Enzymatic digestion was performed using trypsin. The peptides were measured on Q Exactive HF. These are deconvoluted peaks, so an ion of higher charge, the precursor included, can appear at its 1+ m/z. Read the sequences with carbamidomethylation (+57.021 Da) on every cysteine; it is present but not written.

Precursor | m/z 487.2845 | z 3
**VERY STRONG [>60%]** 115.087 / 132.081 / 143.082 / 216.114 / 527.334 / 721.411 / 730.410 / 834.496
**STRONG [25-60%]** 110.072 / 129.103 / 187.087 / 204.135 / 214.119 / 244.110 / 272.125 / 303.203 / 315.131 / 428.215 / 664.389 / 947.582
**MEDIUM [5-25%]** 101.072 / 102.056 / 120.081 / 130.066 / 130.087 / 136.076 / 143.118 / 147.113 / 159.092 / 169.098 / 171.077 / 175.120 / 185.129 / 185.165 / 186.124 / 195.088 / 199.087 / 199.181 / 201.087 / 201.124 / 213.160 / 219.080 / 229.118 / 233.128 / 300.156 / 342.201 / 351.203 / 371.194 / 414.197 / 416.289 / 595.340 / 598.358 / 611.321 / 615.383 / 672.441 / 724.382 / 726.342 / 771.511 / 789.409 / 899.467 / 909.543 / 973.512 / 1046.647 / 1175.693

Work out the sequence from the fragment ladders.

Given a precursor m/z of 487.2845 and a charge of 3+, the neutral mass equals 1458.832 Da.

y ladder as read from the C-terminus, with water plus a proton (19.018) as the base:
y1 175.120: +156.102 = R
y? 527.334: +352.214 = residues left unassigned
y? 664.389: +137.055 = H
y? 721.411: +57.022 = G
y? 834.496: +113.085 = L/I
y? 947.582: +113.086 = L/I
y? 1046.647: +99.065 = V
y? 1175.693: +129.046 = E
Subtracting the last y ion from MH+: 284.15 = a gap (could be F + H, or Q + R, in either order)

Reading the b ions from the N-terminus, with a proton (1.007) as the start:
b2 143.082: +142.075 = a gap consistent with A + A
b3 214.119: +71.037 = A
b5 414.197: +200.078 = a gap (could be A + E, in either order)

The complement of y 1175.693 lies 71.03 from b 214.119: A

So far the sequence reads [gap 142.075]AAEVLLGH[gap 352.214]R, with masses in place of the unread parts. L is written for L/I.

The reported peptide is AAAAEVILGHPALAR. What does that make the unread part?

142.075 Da is AA, whose residues add up to 142.074.
352.214 Da is PALA, whose residues add up to 352.211.
Its calculated mass is 1458.831 Da, and the precursor gives 1458.832.

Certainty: 0.99
Fragment assignments: 102.056 [immonium E]; 110.072 [immonium H]; 115.087 [a2]; 143.082 [b2]; 175.120 [y1]; 186.124 [a3]; 214.119 [b3]; 272.125 [int(AAE)]; 300.156 [int(AEV)]; 342.201 [int(EVI)]; 371.194 [int(AAEV)]; 414.197 [b5]; 527.334 [y5]; 664.389 [y6]; 721.411 [y7]; 834.496 [y8]; 947.582 [y9]; 1046.647 [y10]; 1175.693 [y11]